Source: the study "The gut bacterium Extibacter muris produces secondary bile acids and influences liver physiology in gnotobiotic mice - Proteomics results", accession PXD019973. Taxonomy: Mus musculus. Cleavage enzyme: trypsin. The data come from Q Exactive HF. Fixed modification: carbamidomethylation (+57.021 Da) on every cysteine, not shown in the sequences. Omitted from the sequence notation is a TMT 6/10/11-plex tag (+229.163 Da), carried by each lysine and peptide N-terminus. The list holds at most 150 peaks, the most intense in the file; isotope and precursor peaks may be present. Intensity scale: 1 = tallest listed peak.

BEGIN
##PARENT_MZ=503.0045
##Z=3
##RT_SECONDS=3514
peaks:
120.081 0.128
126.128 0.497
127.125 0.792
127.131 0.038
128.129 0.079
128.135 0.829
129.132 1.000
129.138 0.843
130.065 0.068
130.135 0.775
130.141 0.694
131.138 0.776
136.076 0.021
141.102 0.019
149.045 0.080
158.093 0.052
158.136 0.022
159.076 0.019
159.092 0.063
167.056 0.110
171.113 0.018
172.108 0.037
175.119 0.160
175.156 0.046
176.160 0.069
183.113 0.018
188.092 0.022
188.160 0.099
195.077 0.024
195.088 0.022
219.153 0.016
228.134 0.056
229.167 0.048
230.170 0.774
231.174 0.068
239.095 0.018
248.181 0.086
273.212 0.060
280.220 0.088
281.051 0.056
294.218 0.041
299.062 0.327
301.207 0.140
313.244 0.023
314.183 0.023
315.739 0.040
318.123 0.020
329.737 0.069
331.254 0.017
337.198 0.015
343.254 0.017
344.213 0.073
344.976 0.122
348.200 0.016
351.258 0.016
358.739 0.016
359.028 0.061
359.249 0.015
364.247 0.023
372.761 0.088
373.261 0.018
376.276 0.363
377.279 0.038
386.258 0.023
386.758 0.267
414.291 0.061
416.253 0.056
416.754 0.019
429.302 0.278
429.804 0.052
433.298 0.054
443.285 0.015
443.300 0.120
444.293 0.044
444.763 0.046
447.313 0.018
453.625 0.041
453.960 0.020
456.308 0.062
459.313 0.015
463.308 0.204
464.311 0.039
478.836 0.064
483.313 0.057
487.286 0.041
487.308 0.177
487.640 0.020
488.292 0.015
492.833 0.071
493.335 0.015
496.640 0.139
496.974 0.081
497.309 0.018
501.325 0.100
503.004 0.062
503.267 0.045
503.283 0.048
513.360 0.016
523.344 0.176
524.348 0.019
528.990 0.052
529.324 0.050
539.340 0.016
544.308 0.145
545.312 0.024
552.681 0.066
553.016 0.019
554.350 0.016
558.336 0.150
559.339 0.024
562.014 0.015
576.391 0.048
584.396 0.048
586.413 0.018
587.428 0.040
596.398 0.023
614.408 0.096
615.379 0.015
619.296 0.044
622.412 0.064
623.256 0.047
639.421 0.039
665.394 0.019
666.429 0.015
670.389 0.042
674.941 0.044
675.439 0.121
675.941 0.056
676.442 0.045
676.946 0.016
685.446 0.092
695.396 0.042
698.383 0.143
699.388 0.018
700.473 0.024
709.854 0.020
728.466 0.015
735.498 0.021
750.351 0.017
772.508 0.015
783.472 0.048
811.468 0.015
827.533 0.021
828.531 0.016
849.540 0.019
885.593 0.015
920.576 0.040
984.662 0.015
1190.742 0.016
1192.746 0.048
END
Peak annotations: 120.081 (Imm-F) | 126.128 (tag reporter) | 127.125 (tag reporter) | 127.131 (tag reporter) | 128.129 (tag reporter) | 128.135 (tag reporter) | 129.132 (tag reporter) | 129.138 (tag reporter) | 130.135 (tag reporter) | 130.141 (tag reporter) | 131.138 (tag reporter) | 230.170 (cleaved tag) | 231.174 (cleaved tag M+1) | 294.218 (b1++) | 329.737 (b2++) | 359.249 (y1-NH3+) | 376.276 (y1+) | 377.279 (y1+ M+1) | 503.004 (precursor+++) | 523.344 (y2+) | 524.348 (y2+ M+1) | 587.428 (b1+) | 622.412 (y3+) | 675.439 (y4-H2O+) | 676.442 (y4-H2O+ M+1) | 984.662 (b5+)
Leading candidate: KARAVFK
Reliability: fairly high, 90%
Theoretical neutral mass: 1506.0015 Da | Precursor error: -6.5 ppm | Intensity explained: 56% | Backbone bonds with an ion: 5 of 6 | Source protein: U3 small nucleolar RNA-associated protein 6 homolog (Utp6, Q8VCY6) | Residues: 493-499 | Precursor neutral mass: 1505.992 Da | Stretches of unproven order: R3-A4
Probable second peptide in the scan: AWGPGLHGGIVGR, charge 3, m/z 502.62; its peaks: 175.119 (y1+) | 444.293 (y4+) | 487.286 (b2+) | 544.308 (b3+) | 558.336 (y6+) | 695.396 (y7+) | 698.383 (b5+) | 811.468 (b6+)